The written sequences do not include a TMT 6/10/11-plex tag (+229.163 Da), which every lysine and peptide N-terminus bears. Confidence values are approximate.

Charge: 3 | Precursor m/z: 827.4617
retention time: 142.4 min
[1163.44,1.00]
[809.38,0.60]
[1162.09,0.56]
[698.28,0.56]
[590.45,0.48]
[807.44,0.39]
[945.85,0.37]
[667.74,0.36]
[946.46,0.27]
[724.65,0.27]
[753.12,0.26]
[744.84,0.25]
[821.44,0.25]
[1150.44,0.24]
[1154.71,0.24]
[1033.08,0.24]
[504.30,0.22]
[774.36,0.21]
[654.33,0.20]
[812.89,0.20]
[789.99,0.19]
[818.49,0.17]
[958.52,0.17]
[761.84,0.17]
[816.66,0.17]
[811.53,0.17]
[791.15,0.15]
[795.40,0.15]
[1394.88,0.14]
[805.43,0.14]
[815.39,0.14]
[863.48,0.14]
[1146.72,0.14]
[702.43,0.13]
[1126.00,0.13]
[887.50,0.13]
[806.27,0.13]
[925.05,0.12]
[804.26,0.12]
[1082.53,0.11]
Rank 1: SVSEAALAQPEGLLGTDTLK + a sodium ion in place of a proton (+21.982 Da) (site open)
ID confidence: probable, 90%
Organism: Mus musculus; Observed mass: 2479.363 Da
What each peak is:
590.45 → y3+
863.48 → y6+
1146.72 → y9+
1394.88 → y11+
698.28 → y11++
761.84 → y12++
925.05 → y16++
1033.08 → y18++
1082.53 → y19++
774.36 → b6+
887.50 → b7+
958.52 → b8+
667.74 → b11++
809.38 → b14++
945.85 → b17++
753.12 → b13++ or y12-H2O++
821.44 → precursor-H2O+++

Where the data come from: The material is from Mus musculus. Digestion enzyme: trypsin. Instrument: Orbitrap Fusion Lumos, CID. Low-resolution MS/MS; allow 0.5 m/z on fragment masses.